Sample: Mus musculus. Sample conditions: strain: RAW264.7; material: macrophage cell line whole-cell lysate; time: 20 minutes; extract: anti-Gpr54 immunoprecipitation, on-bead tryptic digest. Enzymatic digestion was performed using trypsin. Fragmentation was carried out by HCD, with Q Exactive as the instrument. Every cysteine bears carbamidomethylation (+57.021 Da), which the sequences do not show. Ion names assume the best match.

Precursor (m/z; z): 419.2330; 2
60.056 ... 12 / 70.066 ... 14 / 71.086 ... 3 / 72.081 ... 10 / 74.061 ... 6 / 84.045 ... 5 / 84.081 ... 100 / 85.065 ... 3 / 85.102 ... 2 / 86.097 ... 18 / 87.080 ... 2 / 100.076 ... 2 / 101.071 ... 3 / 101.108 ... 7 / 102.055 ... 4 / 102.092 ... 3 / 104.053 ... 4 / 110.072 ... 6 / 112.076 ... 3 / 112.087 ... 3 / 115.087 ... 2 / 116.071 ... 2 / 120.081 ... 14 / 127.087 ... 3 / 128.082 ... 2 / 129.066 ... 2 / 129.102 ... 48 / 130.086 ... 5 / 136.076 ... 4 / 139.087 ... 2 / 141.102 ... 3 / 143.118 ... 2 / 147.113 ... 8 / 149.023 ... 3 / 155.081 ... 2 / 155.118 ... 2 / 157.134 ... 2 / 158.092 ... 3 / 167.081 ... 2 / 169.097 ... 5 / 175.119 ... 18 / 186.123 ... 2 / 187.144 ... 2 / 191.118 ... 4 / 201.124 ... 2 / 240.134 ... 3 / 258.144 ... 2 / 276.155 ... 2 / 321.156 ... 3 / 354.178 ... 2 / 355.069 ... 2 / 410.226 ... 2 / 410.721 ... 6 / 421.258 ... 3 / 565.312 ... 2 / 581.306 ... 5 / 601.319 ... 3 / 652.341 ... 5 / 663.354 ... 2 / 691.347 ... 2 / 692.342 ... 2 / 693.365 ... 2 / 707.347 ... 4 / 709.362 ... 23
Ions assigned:
- imm E-H2O, 84.045
- imm K-NH3, 84.081
- a_1, 101.108
- imm E, 102.055
- imm R-NH3, 112.087
- imm Y, 136.076
- y_1-NH3, 158.092
- b_2-NH3, 169.097
- y_1, 175.119
- b_2, 186.123
- y_2-NH3, 321.156
- b_4-H2O, 354.178
- precursor-H2O²⁺, 410.226
- precursor-NH3²⁺, 410.721
- y_5, 652.341
- y_6-H2O, 691.347
- y_6-NH3, 692.342
- y_6, 709.362
Peptide: KGGEKYR
Confidence: 90%
Chemical formula: C36H60N12O11; Theoretical neutral mass: 836.4505 Da; Precursor mass error: +1.2 ppm; Matched intensity: 46%; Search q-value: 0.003; Precursor neutral mass: 836.451 Da; Residues the ladder does not order: G3-Y6